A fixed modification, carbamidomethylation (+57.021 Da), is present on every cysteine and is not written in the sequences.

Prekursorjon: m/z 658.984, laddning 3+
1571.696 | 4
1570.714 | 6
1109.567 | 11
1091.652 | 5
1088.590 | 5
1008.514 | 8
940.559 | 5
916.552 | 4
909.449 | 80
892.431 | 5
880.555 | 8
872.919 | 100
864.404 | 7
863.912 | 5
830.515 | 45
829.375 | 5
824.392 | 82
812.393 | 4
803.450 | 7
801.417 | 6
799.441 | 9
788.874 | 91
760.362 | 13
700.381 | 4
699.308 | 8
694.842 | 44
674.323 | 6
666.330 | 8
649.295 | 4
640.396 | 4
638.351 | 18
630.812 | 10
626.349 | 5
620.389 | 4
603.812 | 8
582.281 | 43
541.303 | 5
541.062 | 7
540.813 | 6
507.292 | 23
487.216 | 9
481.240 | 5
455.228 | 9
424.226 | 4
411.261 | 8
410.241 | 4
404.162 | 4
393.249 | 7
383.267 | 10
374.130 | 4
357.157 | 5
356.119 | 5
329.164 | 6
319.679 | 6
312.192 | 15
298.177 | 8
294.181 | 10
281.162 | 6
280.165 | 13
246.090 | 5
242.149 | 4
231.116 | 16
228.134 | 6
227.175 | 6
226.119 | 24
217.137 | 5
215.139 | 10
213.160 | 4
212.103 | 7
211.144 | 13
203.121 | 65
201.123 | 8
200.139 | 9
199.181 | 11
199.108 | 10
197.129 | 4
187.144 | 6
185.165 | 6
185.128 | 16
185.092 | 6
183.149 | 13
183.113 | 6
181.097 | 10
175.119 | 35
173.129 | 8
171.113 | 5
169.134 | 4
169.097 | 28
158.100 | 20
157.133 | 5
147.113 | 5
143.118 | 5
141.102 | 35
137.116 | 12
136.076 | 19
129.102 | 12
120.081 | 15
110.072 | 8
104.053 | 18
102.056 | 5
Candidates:
1. MVPAGMGAGLERMGPVMDR, 99%
Chemical formula: C81H139N25O24S4
Explained intensity: 44%
Source protein: Heterogeneous nuclear ribonucleoprotein M (HNRNPM, P52272)
Protein's organism: Homo sapiens
Precursor neutral mass: 1973.930 Da
Order taken from the database: M1-V2, G9-E11, R12-M13, G14-D18
Fragment annotation:
102.056 Imm-E
104.053 Imm-M
175.119 y1
203.121 a2
226.119 internal-PAG
231.116 b2
242.149 internal-AGL
246.090 internal-GMG
357.157 internal-PAGM
404.162 y3-NH3
481.240 y8²⁺
582.281 y17³⁺
630.812 y11²⁺
666.330 y12²⁺
674.323 y6
694.842 y13²⁺
760.362 y14²⁺
788.874 y15²⁺
824.392 y16²⁺
863.912 y17-H2O²⁺
864.404 y17-NH3²⁺
872.919 y17²⁺

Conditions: The material is from Homo sapiens. The enzyme used for digestion was trypsin. The experiment used HCD for fragmentation.